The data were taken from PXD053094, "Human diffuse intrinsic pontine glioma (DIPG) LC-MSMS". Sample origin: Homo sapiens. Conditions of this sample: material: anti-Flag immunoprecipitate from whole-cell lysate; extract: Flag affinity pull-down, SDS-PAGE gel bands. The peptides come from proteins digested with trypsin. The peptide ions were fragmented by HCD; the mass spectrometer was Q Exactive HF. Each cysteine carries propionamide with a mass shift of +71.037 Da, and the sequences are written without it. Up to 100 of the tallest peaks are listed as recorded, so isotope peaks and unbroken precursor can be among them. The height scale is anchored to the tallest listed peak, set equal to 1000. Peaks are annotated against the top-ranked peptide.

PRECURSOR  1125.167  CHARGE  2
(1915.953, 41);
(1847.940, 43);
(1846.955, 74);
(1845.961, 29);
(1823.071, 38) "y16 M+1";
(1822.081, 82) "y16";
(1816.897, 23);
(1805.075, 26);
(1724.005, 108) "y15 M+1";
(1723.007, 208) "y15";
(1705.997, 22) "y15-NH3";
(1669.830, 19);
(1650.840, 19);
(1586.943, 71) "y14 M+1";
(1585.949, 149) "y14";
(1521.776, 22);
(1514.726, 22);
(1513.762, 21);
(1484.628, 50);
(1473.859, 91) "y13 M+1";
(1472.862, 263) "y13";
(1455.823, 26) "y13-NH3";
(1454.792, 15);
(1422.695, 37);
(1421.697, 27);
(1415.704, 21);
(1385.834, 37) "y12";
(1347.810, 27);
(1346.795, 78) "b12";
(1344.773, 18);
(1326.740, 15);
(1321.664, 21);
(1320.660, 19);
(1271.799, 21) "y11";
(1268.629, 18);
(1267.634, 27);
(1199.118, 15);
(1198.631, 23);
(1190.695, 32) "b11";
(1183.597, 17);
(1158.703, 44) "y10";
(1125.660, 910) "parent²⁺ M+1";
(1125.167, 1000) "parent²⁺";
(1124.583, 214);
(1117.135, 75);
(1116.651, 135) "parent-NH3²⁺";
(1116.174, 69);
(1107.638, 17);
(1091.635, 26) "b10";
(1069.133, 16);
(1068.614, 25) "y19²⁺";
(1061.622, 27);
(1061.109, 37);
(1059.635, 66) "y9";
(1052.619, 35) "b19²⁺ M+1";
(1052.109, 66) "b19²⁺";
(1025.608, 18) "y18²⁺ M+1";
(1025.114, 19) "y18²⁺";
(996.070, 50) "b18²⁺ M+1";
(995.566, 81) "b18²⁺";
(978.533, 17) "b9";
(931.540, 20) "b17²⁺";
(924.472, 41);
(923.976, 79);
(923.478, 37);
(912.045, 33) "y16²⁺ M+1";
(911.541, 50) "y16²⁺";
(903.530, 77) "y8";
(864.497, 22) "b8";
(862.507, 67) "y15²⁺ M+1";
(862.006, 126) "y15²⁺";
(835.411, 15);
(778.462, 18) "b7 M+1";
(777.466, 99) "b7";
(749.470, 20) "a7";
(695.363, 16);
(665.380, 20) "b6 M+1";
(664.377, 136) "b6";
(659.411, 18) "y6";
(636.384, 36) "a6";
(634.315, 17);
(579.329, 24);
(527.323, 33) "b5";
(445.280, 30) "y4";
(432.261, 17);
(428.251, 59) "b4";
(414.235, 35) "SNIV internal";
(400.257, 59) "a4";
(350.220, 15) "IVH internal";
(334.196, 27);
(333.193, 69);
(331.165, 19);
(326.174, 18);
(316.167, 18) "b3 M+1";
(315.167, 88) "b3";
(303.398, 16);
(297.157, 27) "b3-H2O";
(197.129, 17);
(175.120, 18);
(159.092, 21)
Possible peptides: {"ISNIVHISNLVRPFTLGQLK": 0.99}
Mods: none; Molecular formula: C103H173N29O27; Monoisotopic mass: 2248.3056 Da; Backbone bonds with an ion: 17 of 19; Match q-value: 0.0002; Protein match: Apoptotic chromatin condensation inducer in the nucleus (ACIN1, Q9UKV3); Protein's organism: Homo sapiens